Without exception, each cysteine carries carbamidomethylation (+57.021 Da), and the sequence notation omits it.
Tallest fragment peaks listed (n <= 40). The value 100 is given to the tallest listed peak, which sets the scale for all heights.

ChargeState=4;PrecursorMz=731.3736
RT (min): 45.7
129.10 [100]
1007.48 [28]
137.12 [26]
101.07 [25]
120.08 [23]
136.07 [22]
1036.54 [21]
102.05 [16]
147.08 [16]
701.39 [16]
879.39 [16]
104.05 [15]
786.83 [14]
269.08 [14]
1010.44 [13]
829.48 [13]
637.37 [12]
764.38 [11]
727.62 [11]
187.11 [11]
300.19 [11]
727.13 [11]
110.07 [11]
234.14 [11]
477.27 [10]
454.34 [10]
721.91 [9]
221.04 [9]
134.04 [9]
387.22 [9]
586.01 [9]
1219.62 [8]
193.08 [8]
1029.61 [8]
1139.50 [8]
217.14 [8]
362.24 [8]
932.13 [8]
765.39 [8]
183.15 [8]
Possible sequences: {"KLNVTEQEKIDKLMIEMDGTEN[+0.9840]KSK": "90%"}
Molecular formula: C123H212N32O45S2; Calculated mass: 2921.4726 Da; Error: -2.5 ppm; Bonds covered: 8 of 24; Species: Homo sapiens; Stretches of unproven order: L2-I15, G19-E21, S24-K25
Fragment ions:
129.10	y1-H2O
101.07	imm Q
102.05	imm E
879.39	y8
104.05	imm M
1010.44	y9
764.38	y7
727.13	prec-NH3^4
234.14	y2
477.27	y4
1139.50	y10
362.24	y3
932.13	y24^3

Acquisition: The analysed material came from Homo sapiens. Recorded for this sample: material: cell lysate; method: SILAC, Q Exactive; silac pair: MCF-10A vs MCF-7. Protease for the digest: trypsin. Fragmentation used: HCD.